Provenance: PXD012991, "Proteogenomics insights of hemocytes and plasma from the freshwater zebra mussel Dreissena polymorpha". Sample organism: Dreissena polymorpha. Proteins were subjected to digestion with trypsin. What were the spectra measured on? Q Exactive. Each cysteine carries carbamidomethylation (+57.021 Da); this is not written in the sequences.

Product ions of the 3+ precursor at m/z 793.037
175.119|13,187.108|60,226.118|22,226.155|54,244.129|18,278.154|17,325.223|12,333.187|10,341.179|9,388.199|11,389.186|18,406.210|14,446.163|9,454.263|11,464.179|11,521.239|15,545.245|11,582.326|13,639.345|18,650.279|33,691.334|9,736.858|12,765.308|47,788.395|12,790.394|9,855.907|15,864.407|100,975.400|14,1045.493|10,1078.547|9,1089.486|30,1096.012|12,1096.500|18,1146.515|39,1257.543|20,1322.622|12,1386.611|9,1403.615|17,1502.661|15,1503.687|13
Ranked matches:
1. SVGSGFDPKVEQGPQVDEDQMK (prob. 99%)
PTMs: none
Formula: C100H157N27O38S
Calculated monoisotopic mass: 2376.0904 Da
Intensity explained: 81%
Bond coverage: 12 of 21
Protein: aldehyde dehydrogenase (NAD(+)) (DPMN_103504, A0A9D4HA63)
Protein's organism: Dreissena polymorpha
Measured neutral mass: 2376.089 Da
Order not fixed by the main ion series: S1-V2, S4-D7, P8-K9, E11-Q12, P14-V16, M21-K22
Peaks accounted for: 187.11 b(2) | 226.12 b(3)-H2O | 226.16 internal PK | 244.13 b(3) | 278.15 y(2) | 325.22 internal PKV | 341.18 internal DPK | 388.20 y(3)-H2O | 389.19 y(3)-NH3 | 406.21 y(3) | 454.26 internal PKVE | 521.24 y(4) | 545.25 y(9)²⁺ | 582.33 internal PKVEQ | 639.35 internal PKVEQG | 650.28 b(7) | 765.31 y(6) | 855.91 b(17)-NH3²⁺ | 864.41 b(17)²⁺ | 975.40 y(8)-NH3 | 1089.49 y(9) | 1096.01 y(20)²⁺ | 1146.52 y(10) | 1257.54 y(11)-NH3 | 1386.61 y(12)-NH3 | 1403.62 y(12) | 1502.66 y(13)